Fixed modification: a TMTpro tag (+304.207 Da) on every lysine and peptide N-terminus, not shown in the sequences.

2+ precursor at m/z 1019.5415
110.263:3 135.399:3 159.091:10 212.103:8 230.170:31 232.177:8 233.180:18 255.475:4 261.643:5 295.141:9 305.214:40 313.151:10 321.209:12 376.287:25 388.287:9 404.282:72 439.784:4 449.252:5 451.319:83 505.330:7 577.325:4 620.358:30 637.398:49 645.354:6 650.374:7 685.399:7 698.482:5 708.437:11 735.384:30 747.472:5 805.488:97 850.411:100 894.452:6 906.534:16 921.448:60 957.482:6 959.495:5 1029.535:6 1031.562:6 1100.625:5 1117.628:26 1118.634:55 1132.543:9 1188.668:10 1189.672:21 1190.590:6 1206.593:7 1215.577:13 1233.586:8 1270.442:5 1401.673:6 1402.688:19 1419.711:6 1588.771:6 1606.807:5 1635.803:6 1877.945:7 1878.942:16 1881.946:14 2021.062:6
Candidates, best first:
#1 VTDDDAPNTPAWK (prob. 99%)
Calculated monoisotopic mass: 2037.0664 Da
Error: +1.0 ppm
Source protein: Cadherin-1 (Cdh1, P09803)
Position in protein: 400-412
Taxon: Mus musculus
Precursor neutral mass: 2037.068 Da
Order not shown by the fragments: P7-N8
Fragment ions: 850.411 b5, 805.488 y4, 451.319 y1, 404.282 b1, 921.448 b6, 637.398 y2, 305.214 intact tag, 735.384 b4, 620.358 b3, 1117.628 y7, 376.287 a1, 906.534 y5, 1215.577 b9-H2O, 708.437 y3, 313.151 internal-PNT, 159.091 W immonium, 1188.668 y8, 1132.543 b8, 295.141 internal-PNT-H2O, 1233.586 b9, 212.103 internal-PN, 505.330 b2, 1401.673 b11

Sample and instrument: organism=Mus musculus. Protein digestion was performed with trypsin. Tandem mass spectra were obtained on Orbitrap Fusion Lumos.